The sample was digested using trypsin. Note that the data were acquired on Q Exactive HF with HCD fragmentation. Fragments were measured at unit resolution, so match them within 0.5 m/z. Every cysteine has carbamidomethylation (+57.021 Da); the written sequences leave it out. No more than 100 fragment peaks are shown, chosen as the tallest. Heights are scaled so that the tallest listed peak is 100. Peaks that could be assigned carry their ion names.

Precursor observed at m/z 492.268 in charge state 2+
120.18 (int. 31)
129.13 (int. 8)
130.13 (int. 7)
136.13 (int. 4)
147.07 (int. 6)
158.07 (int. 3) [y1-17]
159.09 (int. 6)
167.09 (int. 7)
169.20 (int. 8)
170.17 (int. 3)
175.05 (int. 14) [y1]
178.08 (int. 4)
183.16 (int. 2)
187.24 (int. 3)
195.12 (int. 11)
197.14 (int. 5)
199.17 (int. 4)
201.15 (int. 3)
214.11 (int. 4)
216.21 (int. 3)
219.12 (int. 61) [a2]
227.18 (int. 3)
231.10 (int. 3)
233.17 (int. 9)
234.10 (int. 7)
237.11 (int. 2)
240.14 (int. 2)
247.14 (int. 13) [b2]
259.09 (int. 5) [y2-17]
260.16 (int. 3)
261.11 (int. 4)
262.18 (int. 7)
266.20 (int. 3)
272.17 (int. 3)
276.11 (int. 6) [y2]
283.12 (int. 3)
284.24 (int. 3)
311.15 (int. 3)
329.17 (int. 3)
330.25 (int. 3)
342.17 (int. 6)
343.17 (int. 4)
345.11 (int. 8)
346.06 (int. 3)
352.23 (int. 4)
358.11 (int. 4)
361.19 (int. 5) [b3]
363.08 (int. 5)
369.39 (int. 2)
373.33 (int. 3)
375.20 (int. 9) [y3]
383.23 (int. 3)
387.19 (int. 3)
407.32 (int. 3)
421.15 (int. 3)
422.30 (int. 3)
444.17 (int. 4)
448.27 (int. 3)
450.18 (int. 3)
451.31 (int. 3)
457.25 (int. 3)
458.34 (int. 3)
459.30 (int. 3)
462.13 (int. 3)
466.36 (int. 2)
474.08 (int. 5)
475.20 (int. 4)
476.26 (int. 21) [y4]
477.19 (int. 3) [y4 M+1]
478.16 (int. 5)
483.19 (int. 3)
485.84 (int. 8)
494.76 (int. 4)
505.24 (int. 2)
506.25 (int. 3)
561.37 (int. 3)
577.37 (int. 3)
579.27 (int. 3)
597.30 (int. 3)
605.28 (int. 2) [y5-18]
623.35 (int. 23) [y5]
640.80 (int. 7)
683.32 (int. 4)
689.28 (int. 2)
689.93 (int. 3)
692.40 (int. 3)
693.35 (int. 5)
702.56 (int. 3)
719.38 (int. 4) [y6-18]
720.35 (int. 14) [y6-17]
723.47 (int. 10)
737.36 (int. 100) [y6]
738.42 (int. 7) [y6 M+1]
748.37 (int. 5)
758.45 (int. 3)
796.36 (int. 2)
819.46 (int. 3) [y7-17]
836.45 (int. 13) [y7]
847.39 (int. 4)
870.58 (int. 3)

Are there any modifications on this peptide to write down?
No modification to report.

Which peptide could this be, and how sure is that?
FVNFTVTR (very strong, 99%)

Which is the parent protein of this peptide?
Cytoplasmic dynein 1 heavy chain 1 (DYNC1H1, Q14204), residues 3698 to 3705.

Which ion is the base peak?
m/z 737.36 = y6; the last 6 residues (NFTVTR), charge 1+.

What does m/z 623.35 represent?
m/z 623.35 is labelled y5, which refers to the last 5 residues (FTVTR), charge 1+.

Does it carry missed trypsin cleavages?
No missed cleavages.